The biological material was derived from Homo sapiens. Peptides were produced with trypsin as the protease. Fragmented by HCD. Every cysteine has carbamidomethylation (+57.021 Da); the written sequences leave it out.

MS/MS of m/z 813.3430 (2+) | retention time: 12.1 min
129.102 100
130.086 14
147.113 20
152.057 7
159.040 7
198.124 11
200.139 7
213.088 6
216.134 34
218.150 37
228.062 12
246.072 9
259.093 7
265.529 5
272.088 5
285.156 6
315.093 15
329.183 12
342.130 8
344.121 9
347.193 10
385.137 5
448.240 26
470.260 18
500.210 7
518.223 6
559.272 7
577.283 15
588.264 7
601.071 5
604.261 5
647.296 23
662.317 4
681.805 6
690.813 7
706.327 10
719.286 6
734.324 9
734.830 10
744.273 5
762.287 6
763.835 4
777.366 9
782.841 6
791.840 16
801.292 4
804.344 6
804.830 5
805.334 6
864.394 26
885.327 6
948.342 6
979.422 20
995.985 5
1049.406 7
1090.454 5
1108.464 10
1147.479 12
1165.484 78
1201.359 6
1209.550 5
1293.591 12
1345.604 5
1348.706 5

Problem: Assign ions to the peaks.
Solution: 129.102 (y1-H2O); 130.086 (y1-NH3); 147.113 (y1); 159.040 (b1); 198.124 (SK-H2O internal); 200.139 (y2-H2O); 216.134 (SK internal); 218.150 (y2); 228.062 (b2-H2O); 246.072 (b2); 259.093 (EE internal); 315.093 (b3-H2O); 329.183 (y3-H2O); 347.193 (y3); 448.240 (y4); 500.210 (b5-H2O); 518.223 (b5); 559.272 (y5-H2O); 577.283 (y5); 647.296 (y12²⁺); 681.805 (y13-H2O²⁺); 690.813 (y13²⁺); 706.327 (y6); 734.324 (y14²⁺); 734.830 (y14²⁺ M+1); 744.273 (b7-H2O); 762.287 (b7); 777.366 (y7); 804.344 (prec-H2O²⁺); 804.830 (prec-NH3²⁺); 805.334 (prec-NH3²⁺ M+1); 864.394 (y8); 979.422 (y9); 1049.406 (b10); 1090.454 (y10-H2O); 1108.464 (y10); 1147.479 (y11-H2O); 1165.484 (y11); 1293.591 (y12)

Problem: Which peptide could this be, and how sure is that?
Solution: [Carbamyl]-DSSKGEDSAEETEAK
Match confidence: very high, 99%

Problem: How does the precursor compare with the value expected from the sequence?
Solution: m/z (calc) = 813.3423; error = +0.9 ppm.

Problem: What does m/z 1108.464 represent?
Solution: m/z 1108.464 is identified as y10, representing the last 10 residues (EDSAEETEAK), charge 1+.

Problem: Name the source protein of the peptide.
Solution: Interleukin enhancer-binding factor 3 (ILF3, Q12906), residues 475 to 489.

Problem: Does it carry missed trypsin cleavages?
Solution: missed=1; after K4.